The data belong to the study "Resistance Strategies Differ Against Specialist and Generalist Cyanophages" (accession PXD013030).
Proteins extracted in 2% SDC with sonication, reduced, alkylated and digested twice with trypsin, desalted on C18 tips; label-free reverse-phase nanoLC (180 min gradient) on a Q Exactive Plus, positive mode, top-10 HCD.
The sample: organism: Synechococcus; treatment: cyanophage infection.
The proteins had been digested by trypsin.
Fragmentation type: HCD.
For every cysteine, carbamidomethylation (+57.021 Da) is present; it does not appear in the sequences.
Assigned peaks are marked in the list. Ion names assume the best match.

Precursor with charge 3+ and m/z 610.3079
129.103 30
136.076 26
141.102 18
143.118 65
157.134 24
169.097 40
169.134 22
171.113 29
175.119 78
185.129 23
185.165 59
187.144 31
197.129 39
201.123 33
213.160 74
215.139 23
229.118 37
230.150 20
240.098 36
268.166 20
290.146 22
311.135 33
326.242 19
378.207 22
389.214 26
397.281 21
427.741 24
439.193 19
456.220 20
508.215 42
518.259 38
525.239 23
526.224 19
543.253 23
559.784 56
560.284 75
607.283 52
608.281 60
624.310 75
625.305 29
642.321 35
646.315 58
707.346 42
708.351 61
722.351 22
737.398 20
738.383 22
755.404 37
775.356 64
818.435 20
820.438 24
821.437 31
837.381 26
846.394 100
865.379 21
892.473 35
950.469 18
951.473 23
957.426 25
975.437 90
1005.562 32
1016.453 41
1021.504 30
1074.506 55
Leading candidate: not identified